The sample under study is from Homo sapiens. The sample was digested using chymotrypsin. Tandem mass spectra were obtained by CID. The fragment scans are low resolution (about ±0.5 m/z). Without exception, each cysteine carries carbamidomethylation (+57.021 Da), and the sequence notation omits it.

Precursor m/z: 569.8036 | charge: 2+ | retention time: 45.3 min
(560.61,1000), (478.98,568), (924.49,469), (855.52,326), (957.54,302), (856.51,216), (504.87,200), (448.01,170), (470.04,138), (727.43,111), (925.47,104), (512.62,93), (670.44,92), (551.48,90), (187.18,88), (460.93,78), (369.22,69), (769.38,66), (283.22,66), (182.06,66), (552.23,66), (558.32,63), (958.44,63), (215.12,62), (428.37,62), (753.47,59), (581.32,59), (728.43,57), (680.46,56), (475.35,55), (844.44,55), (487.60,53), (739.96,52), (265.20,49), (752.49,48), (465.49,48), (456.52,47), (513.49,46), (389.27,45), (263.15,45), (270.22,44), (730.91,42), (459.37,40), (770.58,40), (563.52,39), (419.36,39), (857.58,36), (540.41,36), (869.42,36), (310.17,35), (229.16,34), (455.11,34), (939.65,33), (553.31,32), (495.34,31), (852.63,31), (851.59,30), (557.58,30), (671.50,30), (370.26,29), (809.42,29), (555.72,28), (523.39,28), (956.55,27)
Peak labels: 182.06 y1, 581.32 y5, 680.46 y6, 809.42 y7, 924.49 y8, 215.12 b2, 558.32 b5, 844.44 b8, 957.54 b9, 187.18 a2, 560.61 p-H2O²⁺, 925.47 y8 isotope, 958.44 b9 isotope
Peptide: TIDEVKGTIY
Certainty: 98%
Also possible: none close
PTMs: none | Elemental formula: C51H83N11O18 | Calculated monoisotopic mass: 1137.5918 Da | Mass error: +0.8 ppm | Protein: Protocadherin Fat 4 (FAT4, Q6V0I7) | Residues: 1470-1479 | Measured neutral mass: 1137.593 Da